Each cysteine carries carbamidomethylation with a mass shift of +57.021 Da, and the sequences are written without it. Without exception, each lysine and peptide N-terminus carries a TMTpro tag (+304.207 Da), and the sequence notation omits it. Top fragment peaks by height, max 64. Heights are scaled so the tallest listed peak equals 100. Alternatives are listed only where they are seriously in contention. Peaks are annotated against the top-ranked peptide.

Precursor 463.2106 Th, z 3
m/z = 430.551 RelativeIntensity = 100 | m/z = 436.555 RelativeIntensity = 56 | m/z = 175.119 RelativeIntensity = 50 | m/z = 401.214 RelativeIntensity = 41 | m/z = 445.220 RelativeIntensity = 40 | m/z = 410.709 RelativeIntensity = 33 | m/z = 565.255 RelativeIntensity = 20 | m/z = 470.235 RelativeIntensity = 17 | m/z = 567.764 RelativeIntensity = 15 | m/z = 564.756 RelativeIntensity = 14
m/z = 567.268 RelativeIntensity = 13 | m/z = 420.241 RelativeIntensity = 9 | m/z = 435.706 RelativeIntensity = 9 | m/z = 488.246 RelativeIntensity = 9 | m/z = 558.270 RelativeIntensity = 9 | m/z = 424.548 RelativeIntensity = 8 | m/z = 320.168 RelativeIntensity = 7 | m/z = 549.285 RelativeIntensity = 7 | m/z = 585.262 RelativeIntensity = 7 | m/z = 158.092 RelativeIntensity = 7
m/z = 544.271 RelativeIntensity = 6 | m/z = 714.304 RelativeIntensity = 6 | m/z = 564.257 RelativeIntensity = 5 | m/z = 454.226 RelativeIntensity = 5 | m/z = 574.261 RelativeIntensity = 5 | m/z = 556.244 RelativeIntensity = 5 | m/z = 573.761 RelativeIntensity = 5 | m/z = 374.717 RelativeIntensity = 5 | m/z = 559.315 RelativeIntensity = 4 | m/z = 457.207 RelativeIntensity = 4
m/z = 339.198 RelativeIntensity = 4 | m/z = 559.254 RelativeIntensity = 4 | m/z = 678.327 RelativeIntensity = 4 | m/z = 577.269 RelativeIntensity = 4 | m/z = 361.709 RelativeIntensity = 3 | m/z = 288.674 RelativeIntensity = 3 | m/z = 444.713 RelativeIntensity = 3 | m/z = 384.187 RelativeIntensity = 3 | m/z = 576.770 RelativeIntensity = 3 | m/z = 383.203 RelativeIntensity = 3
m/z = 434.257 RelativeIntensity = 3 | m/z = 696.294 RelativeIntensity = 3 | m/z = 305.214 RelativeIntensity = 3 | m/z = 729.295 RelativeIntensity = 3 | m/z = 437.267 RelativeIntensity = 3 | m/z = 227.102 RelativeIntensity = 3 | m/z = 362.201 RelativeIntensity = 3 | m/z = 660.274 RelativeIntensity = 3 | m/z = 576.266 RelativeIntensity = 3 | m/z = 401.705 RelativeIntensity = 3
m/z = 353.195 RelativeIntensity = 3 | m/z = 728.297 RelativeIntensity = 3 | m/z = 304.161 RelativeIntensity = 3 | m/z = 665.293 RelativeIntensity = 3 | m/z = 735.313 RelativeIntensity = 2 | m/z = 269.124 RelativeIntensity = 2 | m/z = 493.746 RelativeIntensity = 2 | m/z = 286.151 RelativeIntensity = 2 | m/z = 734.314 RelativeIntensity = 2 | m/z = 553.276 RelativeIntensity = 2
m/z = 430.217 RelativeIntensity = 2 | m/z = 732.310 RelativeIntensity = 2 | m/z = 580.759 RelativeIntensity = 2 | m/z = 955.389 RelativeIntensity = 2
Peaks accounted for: 158.09 -> y1-NH3; 175.12 -> y1; 227.10 -> int PE; 286.15 -> y2-H2O; 288.67 -> b2^2; 304.16 -> y2; 305.21 -> cleaved tag; 353.20 -> b3^2; 383.20 -> y3-H2O; 384.19 -> y3-NH3; 401.21 -> y3; 401.71 -> b4-H2O^2; 410.71 -> b4^2; 420.24 -> b1; 430.55 -> p-H3PO4^3; 435.71 -> y7-H3PO4^2; 445.22 -> b5-H3PO4^2; 457.21 -> p-H2O^3; 470.24 -> y4-H3PO4; 493.75 -> b6-H3PO4^2; 558.27 -> b7-H3PO4^2; 559.32 -> b2-NH3; 585.26 -> y5-H3PO4; 714.30 -> y6-H3PO4
Match: DREDS[Phospho]PER
Conf.: 0.99
Mass error: -0.1 ppm; Explained intensity: 59%; Protein's organism: Homo sapiens; Order not shown by the fragments: none

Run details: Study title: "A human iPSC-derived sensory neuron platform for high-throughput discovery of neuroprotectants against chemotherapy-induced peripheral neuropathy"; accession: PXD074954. Taxonomy: Homo sapiens. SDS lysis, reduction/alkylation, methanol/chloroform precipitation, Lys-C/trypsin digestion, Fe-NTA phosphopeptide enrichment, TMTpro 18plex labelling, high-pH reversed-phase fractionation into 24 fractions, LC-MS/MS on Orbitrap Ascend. Conditions of this sample: run type: fraction series; extract: Fe-NTA phosphopeptide enrichment; fraction: 5. The protease used was trypsin. These are HCD spectra acquired on Orbitrap Ascend.